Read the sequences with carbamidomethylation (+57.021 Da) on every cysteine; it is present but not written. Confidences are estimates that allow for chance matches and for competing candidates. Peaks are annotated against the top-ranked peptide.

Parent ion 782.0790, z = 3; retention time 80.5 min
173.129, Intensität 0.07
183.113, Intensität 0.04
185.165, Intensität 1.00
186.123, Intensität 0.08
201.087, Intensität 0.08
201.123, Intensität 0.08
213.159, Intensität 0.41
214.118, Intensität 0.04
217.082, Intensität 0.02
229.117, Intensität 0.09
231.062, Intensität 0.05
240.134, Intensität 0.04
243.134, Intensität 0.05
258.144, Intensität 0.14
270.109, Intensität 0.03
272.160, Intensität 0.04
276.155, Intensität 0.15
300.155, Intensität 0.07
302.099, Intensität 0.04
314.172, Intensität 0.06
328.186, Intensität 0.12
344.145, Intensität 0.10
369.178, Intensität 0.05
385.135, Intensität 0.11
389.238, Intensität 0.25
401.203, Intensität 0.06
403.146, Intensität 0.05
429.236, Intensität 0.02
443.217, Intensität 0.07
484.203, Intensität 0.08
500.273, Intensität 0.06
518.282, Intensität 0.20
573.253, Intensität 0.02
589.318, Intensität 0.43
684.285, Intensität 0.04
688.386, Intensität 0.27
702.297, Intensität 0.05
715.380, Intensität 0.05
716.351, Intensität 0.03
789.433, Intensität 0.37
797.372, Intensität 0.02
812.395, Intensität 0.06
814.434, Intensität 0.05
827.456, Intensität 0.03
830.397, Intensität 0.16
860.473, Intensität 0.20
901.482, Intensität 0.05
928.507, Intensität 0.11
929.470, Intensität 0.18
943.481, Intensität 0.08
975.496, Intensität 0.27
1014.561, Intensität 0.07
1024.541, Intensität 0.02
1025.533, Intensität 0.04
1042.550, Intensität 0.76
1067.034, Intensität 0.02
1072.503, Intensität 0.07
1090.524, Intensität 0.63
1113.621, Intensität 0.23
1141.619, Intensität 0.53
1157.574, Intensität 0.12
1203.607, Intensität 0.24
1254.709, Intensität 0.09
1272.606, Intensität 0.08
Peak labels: y(2) 276.16 | y(3) 389.24 | y(4) 518.28 | y(5) 589.32 | y(6) 688.39 | y(7) 789.43 | y(8) 860.47 | y(9) 975.50 | y(10) 1090.52 | y(11) 1203.61 | b(2) 213.16 | b(3) 328.19 | b(4) 429.24 | b(7) 827.46 | b(8) 928.51 | b(9) 1042.55 | b(10) 1141.62 | b(11) 1254.71 | y(2)-H2O 258.14 | y(4)-H2O 500.27 | y(10)-H2O 1072.50 | b(9)-H2O 1024.54 | b(9)-NH3 1025.53 | a(2) 185.17 | a(9) 1014.56 | a(10) 1113.62 | TV-CO internal 173.13 | TV-H2O internal 183.11 | NV-CO internal 186.12 | AE internal 201.09 | TV internal 201.12 | NV internal 214.12 | DT internal 217.08 | LD internal 229.12 | DD internal 231.06 | EL internal 243.13 | ATV internal 272.16 | VAE internal 300.16 | DDA internal 302.10 | AEL internal 314.17 | LDD internal 344.15 | TVAE internal 401.20 | DDAT internal 403.15
Call: VLDTLRETNVLDDATVAELEK - 0.98
Modifications: none; Chemical formula: C100H170N26O38; Calculated monoisotopic mass: 2343.2169 Da; Precursor mass error: -0.8 ppm; Bonds covered: 16 of 20; Observed mass: 2343.215 Da; Order taken from the database: V1-L2, L5-E7, E20-K21

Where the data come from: Species: Microbacterium sp. Sample details: strain: HG3. Protein cleavage by trypsin. Recorded on Q Exactive HF.